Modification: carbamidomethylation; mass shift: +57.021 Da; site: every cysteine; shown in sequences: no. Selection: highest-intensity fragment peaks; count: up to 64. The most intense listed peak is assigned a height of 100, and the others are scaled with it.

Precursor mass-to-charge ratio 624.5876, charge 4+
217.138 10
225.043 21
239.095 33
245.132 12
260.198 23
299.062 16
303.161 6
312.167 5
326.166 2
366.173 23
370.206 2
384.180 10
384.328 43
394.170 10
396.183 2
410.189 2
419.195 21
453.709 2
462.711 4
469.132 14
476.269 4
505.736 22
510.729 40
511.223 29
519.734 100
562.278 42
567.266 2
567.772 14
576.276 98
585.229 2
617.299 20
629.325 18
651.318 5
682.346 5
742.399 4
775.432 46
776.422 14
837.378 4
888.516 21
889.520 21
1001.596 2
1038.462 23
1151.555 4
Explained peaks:
- 260.198: y2
- 476.269: y4
- 775.432: y7
- 888.516: y8
- 1001.596: y9
- 651.318: b5
- 326.166: b5^2+
- 837.378: b7
- 419.195: b7^2+
- 462.711: b8^2+
- 1038.462: b9
- 519.734: b9^2+
- 1151.555: b10
- 576.276: b10^2+
- 682.346: b12^2+
- 410.189: b7-H2O^2+
- 453.709: b8-H2O^2+
- 510.729: b9-H2O^2+
- 511.223: b9-NH3^2+
- 567.266: b10-H2O^2+
- 567.772: b10-NH3^2+
- 617.299: b11-NH3^2+
- 217.138: int IM-CO
- 245.132: int IM
- 889.520: y8 M+1
Call: ELRDHADSNIVIMLIGNKTDLK, 0.99
Modified residues: none
Chemical formula: C107H183N31O35S
Calculated mass: 2494.3214 Da
Precursor mass error: -0.0 ppm
Intensity explained: 64%
Backbone bonds with an ion: 11 of 21
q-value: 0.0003
Measured neutral mass: 2494.321 Da
Residues whose order the peaks leave open: E1-H5, A6-D7, V11-I12, G16-K18, T19-D20, L21-K22

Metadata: Sampled organism(s): Arabidopsis thaliana. Sample details: strain: Col-0; material: roots; treatment: naphthyl acetic acid; dose: 5 µM; time: 3 days after treatment (17 days growth); medium: 0.3x Murashige and Skoog, 1% sucrose, liquid; extract: anti-GFP co-immunoprecipitation of crosslinked microsomes. Digest: trypsin. Analysis was carried out on Q Exactive.